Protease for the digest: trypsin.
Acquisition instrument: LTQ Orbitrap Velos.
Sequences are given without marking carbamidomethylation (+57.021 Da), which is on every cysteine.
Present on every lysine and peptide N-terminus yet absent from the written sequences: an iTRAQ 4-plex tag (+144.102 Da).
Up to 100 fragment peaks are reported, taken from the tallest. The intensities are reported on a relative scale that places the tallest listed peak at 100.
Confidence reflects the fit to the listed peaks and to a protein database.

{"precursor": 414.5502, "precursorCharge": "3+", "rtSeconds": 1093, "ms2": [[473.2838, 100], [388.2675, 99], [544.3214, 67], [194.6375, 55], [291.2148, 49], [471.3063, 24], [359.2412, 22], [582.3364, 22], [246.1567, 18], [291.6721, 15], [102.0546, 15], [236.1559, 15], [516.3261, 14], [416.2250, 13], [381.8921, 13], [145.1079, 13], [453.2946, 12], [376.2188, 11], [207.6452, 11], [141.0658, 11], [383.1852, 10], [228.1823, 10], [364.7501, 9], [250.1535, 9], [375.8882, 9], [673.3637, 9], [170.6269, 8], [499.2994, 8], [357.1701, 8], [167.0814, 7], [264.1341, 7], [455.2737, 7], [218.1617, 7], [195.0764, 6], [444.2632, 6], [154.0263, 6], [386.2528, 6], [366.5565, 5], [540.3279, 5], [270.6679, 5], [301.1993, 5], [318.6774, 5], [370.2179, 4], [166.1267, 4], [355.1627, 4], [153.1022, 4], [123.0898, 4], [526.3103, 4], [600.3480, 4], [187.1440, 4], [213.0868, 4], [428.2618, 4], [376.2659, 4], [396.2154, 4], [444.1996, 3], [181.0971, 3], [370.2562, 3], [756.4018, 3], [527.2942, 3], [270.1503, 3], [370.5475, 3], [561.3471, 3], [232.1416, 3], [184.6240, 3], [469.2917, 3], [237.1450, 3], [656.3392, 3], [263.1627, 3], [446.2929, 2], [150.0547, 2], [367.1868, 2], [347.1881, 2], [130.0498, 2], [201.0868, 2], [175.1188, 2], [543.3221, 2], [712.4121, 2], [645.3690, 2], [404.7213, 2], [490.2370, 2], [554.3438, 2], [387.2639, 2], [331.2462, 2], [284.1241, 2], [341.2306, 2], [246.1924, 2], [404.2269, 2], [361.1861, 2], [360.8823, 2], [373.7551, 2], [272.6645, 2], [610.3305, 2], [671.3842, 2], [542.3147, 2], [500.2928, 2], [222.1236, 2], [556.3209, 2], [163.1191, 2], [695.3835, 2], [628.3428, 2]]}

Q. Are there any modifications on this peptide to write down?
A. Yes. Modification entry: phosphorylation on T6.

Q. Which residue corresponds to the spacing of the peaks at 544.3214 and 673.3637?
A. The match is glutamate (E): gap 129.0423, residue mass 129.0426.

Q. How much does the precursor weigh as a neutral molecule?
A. The neutral mass is 1240.629 Da, from (m/z − 1.00728) × 3.

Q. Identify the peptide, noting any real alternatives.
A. TLNAET[Phospho]PK
Confidence: 99%

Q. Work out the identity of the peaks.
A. imm. E 102.0546 | whole tag 145.1079 | y2 2+ 194.6375 | int AE 201.0868 | a1 218.1617 | y3-H3PO4 2+ 236.1559 | b1 246.1567 | y1 291.2148 | a2 331.2462 | b2-H2O 341.2306 | b2 359.2412 | y2-H2O 370.2562 | p-H3PO4 3+ 381.8921 | y2 388.2675 | b3-H2O 455.2737 | y3-H3PO4 471.3063 | b3 473.2838 | y7-NH3 2+ 490.2370 | a4 516.3261 | b4-H2O 526.3103 | b4-NH3 527.2942 | b4 544.3214 | y4-H3PO4 600.3480 | a5 645.3690 | b5-NH3 656.3392 | y5-H3PO4 671.3842 | b5 673.3637 | b6-H3PO4 756.4018